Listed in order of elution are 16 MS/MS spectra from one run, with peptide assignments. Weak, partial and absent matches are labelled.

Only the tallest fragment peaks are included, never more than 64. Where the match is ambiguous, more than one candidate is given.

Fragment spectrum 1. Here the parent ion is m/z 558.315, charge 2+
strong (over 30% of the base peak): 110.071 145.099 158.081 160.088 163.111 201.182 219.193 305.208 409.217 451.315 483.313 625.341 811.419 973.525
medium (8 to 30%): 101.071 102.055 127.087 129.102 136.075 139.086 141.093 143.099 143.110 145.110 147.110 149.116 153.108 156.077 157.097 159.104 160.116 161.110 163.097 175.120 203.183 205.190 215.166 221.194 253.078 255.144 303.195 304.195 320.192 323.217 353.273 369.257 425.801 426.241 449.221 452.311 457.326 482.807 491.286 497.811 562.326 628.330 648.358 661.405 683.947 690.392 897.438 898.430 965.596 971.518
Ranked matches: unassigned

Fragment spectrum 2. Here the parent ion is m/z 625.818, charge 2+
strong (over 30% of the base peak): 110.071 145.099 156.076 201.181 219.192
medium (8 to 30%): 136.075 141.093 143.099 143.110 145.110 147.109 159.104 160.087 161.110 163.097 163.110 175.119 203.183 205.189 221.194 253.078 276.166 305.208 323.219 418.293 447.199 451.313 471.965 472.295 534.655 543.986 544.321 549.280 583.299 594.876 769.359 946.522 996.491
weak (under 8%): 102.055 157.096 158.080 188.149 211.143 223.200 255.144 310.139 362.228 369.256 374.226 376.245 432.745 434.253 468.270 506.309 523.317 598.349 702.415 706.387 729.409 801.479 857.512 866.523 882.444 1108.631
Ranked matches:
* (+304.21)-EDYGINVH (0.80)
Fragment assignments: y1 (156.08), y2 (255.14), b1 (434.25), b2 (549.28), b4 (769.36), b5 (882.44), b6 (996.49), immonium E (102.06), immonium H (110.07), immonium Y (136.08)

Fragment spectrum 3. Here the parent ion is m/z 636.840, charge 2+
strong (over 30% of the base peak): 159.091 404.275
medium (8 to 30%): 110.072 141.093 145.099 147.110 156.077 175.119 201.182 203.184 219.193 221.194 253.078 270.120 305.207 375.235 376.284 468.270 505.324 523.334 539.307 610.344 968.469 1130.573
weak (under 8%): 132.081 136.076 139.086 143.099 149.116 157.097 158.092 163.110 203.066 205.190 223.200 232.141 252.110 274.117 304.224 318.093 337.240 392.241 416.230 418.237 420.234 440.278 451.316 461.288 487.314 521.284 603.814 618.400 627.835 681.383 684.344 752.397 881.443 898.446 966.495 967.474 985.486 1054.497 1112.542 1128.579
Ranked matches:
* (+304.21)-SEYVDSLR (0.70)
Fragment assignments: y1 (175.12), y3 (375.24), y6 (752.40), y7 (881.44), b1 (392.24), b2 (521.28), b3 (684.34), b5 (898.45), b6 (985.49), y1-NH3 (158.09), b6-H2O (967.47), precursor-H2O++ (627.84), immonium Y (136.08)

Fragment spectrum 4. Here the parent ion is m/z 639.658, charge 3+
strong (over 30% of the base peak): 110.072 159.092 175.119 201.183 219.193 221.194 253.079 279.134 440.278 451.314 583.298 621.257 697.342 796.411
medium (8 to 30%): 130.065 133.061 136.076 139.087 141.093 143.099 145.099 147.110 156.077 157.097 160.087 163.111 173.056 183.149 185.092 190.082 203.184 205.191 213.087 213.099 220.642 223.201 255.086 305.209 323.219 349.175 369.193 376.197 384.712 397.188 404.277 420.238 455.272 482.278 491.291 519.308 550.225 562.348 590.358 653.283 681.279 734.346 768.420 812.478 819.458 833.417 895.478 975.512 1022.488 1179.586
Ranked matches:
* (+304.21)-YDNVVPDAEHALVGN (0.75)
Fragment assignments: y1 (133.06), y2 (190.08), y10 (1022.49), b2 (583.30), b3 (697.34), b4 (796.41), b5 (895.48), y2-NH3 (173.06), b6-NH3 (975.51), a1 (440.28), a4 (768.42), internal-PDAEH (550.23), internal-PDAEHA (621.26), immonium H (110.07), immonium Y (136.08), whole tag (305.21)

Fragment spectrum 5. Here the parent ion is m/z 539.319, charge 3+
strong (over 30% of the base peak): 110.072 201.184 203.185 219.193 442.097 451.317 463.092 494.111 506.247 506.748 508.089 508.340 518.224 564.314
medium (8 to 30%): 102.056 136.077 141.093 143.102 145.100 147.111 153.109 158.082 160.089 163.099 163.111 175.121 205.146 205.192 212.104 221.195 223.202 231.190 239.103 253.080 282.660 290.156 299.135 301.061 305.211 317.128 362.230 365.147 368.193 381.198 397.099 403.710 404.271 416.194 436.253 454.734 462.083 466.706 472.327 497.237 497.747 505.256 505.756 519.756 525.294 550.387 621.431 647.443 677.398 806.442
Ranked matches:
* (+304.21)-MQLESTLGK(+304.21) isolated at M+1 (0.99)
PTMs: an iTRAQ 8-plex tag on the N-terminus and an iTRAQ 8-plex tag on K9
Source protein: Putative multidrug resistance-associated protein 1 isoform X4 (C7M84_008476, A0A423T9H1)
Protein positions: 599-607
Taxon: Penaeus vannamei
Fragment assignments: y1 (451.32), y2 (508.34), y3 (621.43), b1 (436.25), b2 (564.31), b3 (677.40), b4 (806.44), immonium E (102.06), whole tag (305.21)

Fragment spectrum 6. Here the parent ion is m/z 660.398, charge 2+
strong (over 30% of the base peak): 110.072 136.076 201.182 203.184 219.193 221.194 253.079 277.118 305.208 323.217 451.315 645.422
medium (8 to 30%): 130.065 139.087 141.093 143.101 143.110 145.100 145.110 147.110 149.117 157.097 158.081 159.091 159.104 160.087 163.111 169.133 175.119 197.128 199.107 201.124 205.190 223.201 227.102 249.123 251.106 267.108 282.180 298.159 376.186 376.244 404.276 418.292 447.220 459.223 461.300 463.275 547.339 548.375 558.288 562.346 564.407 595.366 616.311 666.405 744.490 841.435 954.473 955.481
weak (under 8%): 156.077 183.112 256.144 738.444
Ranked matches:
* FEVTVVPPK(+304.21) (0.99)
PTMs: an iTRAQ 8-plex tag on K9
Source protein: TEP1-F (C7M84_007739, A0A3R7MMK2)
Protein positions: 229-237
Taxon: Penaeus vannamei
Fragment assignments: y1 (451.32), y2 (548.38), y3 (645.42), y4 (744.49), b2 (277.12), b3 (376.19), b4-H2O (459.22), b5-H2O (558.29), a2 (249.12)

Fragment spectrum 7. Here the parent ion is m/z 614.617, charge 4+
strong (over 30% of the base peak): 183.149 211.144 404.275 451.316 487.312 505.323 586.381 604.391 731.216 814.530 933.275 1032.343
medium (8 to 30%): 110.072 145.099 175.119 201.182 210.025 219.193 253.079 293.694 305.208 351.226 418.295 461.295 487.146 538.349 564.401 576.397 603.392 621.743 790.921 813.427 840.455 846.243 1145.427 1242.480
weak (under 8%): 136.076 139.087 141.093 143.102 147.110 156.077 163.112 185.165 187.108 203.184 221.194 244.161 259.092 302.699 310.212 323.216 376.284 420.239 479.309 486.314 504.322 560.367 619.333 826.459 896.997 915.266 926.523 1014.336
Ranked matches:
* (+304.21)-DQAIDK(+304.21)DEGVLVLK(+304.21) (0.85)
PTMs: an iTRAQ 8-plex tag on the N-terminus, an iTRAQ 8-plex tag on K6 and an iTRAQ 8-plex tag on K14
Fragment assignments: y1 (451.32), y2 (564.40), b1 (420.24), b3 (619.33), b9++ (790.92), b10++ (840.46), b11++ (897.00)

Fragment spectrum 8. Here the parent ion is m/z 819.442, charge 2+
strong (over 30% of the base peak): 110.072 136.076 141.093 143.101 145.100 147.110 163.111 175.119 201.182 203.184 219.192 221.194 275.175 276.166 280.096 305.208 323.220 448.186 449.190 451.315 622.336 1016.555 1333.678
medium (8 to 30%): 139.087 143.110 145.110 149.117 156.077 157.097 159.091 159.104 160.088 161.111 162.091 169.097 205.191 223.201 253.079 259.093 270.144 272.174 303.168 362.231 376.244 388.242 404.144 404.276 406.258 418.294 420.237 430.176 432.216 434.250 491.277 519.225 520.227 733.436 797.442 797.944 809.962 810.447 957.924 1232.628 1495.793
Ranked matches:
* (+304.21)-TSEPGEGGIIAFR (0.60)
Fragment assignments: y1 (175.12), y7 (733.44), y10 (1016.56), y12 (1232.63), b1 (406.26), b3 (622.34), precursor-H2O++ (810.45)

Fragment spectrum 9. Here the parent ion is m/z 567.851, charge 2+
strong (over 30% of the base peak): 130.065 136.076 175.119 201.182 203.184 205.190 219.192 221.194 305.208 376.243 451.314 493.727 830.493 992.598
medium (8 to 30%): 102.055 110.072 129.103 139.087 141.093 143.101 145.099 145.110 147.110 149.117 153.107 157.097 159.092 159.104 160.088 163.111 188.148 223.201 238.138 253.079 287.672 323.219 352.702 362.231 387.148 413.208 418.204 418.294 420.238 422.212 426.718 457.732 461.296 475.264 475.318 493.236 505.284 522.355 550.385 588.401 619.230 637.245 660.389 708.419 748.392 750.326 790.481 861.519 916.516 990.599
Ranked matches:
* (+304.21)-GIIMAAVR (0.70)
Fragment assignments: y1 (175.12), y6 (660.39), b1 (362.23), b2 (475.32), b3 (588.40), b5 (790.48), b6 (861.52)

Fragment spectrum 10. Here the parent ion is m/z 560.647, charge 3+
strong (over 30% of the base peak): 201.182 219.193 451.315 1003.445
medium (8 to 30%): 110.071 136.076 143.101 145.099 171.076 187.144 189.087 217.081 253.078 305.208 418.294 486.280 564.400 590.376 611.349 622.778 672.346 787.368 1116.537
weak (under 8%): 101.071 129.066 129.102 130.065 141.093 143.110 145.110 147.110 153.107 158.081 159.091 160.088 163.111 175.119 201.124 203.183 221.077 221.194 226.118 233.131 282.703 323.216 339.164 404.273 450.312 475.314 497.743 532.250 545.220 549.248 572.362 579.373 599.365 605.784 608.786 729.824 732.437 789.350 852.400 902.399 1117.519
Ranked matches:
* TDDGRPFVDLIK(+304.21) (0.70)
Fragment assignments: y1 (451.32), y2 (564.40), y2++ (282.70), b2 (217.08), b7 (789.35), b9 (1003.45), b10 (1116.54), a2 (189.09)

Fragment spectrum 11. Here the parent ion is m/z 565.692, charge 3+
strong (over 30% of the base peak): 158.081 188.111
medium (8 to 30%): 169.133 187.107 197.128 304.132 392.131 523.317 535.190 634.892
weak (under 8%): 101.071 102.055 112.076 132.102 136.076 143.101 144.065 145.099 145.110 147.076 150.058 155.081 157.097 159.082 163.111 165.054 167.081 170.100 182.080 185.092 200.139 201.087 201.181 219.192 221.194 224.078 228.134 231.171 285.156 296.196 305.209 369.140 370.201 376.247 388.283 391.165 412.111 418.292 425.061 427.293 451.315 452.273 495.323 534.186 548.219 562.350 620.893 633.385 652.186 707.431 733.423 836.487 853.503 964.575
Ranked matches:
* (+304.21)-AFIAEK(+304.21)PVVI (0.85)
PTMs: an iTRAQ 8-plex tag on the N-terminus and an iTRAQ 8-plex tag on K6
Fragment assignments: y1 (132.10), y2 (231.17), y4 (427.29), b1 (376.25), b2 (523.32), b4 (707.43), b5 (836.49), b6++ (634.89), a2 (495.32), immonium E (102.06)

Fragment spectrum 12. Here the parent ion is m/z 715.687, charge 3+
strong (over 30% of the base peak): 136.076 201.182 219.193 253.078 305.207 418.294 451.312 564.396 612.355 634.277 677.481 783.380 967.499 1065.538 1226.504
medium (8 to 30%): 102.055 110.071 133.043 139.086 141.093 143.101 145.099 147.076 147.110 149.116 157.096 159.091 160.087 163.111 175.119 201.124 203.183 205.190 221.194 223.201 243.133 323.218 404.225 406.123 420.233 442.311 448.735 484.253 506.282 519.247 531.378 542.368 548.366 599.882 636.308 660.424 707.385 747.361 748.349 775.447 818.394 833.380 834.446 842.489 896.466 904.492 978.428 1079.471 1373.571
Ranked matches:
* (+304.21)-ESDFIAVTC(+57.02)ALN(+0.98)DQTR (0.99)
PTMs: an iTRAQ 8-plex tag on the N-terminus, carbamidomethylation on C9 and deamidation on N12
Source protein: Glyoxylate reductase/hydroxypyruvate reductase (C7M84_005443, A0A423THN1)
Protein positions: 258-273
Taxon: Penaeus vannamei
Fragment assignments: y1 (175.12), y3 (404.23), y4 (519.25), y5 (634.28), y6 (747.36), y7 (818.39), y8 (978.43), y9 (1079.47), b3 (636.31), b4 (783.38), b5 (896.47), b6 (967.50), immonium E (102.06), immonium C(cam) (133.04)

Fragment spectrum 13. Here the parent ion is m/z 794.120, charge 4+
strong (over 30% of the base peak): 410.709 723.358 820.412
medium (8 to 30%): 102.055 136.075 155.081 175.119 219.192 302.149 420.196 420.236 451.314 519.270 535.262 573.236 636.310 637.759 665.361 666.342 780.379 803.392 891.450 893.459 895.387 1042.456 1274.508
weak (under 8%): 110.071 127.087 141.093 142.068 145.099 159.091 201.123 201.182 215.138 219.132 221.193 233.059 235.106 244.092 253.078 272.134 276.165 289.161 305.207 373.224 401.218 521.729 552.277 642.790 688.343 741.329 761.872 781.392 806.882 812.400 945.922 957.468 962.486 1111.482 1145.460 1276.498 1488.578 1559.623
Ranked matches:
* (+304.21)-AC(+57.02)FHHPN(+0.98)N(+0.98)GGTIYDFNELDLFETR (0.85)
PTMs: an iTRAQ 8-plex tag on the N-terminus, carbamidomethylation on C2, deamidation on N7 and deamidation on N8
Source protein: Uncharacterized protein (C7M84_013847, A0A3R7MRL3)
Protein positions: 97-120
Taxon: Penaeus vannamei
Fragment assignments: y1 (175.12), y2 (276.17), y4 (552.28), y5 (665.36), y6 (780.38), y7 (893.46), b4 (820.41), b4++ (410.71), b5 (957.47), b8++ (642.79), b12++ (806.88), b14++ (945.92), b11-H2O++ (741.33), immonium E (102.06), immonium H (110.07), immonium Y (136.08)

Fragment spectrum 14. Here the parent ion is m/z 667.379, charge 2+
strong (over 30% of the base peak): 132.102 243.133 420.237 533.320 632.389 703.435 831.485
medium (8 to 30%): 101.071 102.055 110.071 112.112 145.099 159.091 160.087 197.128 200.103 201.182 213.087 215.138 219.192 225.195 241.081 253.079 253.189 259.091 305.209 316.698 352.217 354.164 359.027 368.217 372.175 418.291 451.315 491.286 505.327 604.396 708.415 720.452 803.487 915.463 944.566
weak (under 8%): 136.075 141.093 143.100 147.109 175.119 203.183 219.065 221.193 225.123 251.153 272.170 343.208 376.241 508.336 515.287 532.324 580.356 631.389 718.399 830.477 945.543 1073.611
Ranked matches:
* (+304.21)-DIVAQIEEL (0.99)
PTMs: an iTRAQ 8-plex tag on the N-terminus
Source protein: Calcium uniporter protein (C7M84_018834, A0A423SGC1)
Protein positions: 126-134
Taxon: Penaeus vannamei
Fragment assignments: y1 (132.10), b1 (420.24), b2 (533.32), b3 (632.39), b4 (703.44), b5 (831.49), b6 (944.57), b7 (1073.61), y2-H2O (243.13), y3-H2O (372.18), a2 (505.33), a3 (604.40), a5 (803.49), internal-AQ (200.10), internal-EE-H2O (241.08), internal-EE (259.09), immonium Q (101.07), immonium E (102.06), whole tag (305.21)

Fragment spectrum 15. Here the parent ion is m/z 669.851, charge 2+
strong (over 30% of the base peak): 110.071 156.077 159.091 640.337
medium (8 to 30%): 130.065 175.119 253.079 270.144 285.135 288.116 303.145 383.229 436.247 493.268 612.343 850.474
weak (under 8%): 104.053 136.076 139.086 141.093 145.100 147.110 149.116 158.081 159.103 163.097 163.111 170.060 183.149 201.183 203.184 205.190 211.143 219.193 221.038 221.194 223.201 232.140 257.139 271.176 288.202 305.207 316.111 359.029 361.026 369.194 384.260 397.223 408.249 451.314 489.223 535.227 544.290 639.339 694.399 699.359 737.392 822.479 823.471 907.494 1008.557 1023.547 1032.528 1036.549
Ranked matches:
* (+304.21)-MGFPLWFH (0.99)
PTMs: an iTRAQ 8-plex tag on the N-terminus
Source protein: Lectin (C7M84_003721, A0A3R7PUQ6)
Protein positions: 115-122
Taxon: Penaeus vannamei
Fragment assignments: y1 (156.08), y2 (303.15), y3 (489.22), y5 (699.36), b1 (436.25), b2 (493.27), b3 (640.34), b4 (737.39), b5 (850.47), b6 (1036.55), y2-H2O (285.14), a1 (408.25), a3 (612.34), a5 (822.48), a6 (1008.56), internal-PL-CO (183.15), internal-PL (211.14), internal-PLW (397.22), internal-FPLW (544.29), immonium M (104.05), immonium H (110.07), immonium W (159.09)

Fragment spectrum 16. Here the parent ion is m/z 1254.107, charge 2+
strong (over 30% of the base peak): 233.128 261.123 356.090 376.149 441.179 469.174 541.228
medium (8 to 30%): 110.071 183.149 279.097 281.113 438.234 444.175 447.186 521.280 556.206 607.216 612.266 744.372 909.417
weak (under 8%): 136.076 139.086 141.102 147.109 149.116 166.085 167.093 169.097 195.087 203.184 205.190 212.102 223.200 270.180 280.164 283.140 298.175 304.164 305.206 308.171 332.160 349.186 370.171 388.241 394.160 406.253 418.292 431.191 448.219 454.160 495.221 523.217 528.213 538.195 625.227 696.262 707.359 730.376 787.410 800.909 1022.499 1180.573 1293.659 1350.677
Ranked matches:
* (+304.21)-TDWSDITGIGHLWADSPNAF (0.90)
PTMs: an iTRAQ 8-plex tag on the N-terminus
Fragment assignments: y1 (166.09), y4 (448.22), b1 (406.25), b2 (521.28), b3 (707.36), b5 (909.42), b6 (1022.50), b8 (1180.57), b9 (1293.66), b10 (1350.68), b11++ (744.37), b12++ (800.91), y4-NH3 (431.19), immonium H (110.07)

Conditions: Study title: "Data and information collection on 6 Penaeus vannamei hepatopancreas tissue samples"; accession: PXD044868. Sample source (organism): Penaeus vannamei. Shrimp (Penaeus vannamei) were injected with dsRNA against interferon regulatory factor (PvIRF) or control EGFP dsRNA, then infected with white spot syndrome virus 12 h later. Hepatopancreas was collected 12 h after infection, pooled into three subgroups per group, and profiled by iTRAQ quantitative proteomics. Sample details: material: hepatopancreas; treatment: white spot syndrome virus infection; time: 12 h post infection. Protein digestion was performed with trypsin. Instrument for these spectra: Q Exactive HF.